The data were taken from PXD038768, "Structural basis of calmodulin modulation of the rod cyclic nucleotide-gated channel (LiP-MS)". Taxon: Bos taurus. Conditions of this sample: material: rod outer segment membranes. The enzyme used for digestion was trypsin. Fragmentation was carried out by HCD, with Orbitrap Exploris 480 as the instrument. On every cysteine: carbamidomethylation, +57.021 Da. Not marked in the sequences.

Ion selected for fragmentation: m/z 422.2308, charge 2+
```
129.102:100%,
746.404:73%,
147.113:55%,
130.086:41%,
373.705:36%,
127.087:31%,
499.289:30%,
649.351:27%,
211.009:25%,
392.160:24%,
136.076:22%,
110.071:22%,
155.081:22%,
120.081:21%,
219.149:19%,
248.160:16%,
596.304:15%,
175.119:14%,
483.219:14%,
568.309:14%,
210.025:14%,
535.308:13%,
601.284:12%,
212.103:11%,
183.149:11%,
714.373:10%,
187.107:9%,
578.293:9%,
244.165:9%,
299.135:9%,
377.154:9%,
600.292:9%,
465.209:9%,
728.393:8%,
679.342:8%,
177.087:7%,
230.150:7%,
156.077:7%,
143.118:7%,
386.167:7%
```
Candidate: PPNSSLTK, 0.99
Mods: none | Formula: C36H62N10O13 | Theoretical neutral mass: 842.4498 Da | Precursor error: -3.2 ppm | Backbone bonds with an ion: 6 of 7 | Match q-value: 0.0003 | Organism: Bos taurus
Fragment annotation: y1 +K at 147.113, y2 +T at 248.160, y5 +SSL at 535.308, y6 +N at 649.351, y7 +P at 746.404, y7++ at 373.705, b5 at 483.219, b6 +L at 596.304, y1-H2O at 129.102, y1-NH3 at 130.086, y2-H2O at 230.150, y7-H2O at 728.393, b5-H2O at 465.209, b6-H2O at 578.293, b7-H2O at 679.342, a6 at 568.309, PN internal at 212.103, PNS internal at 299.135, PNSS internal at 386.167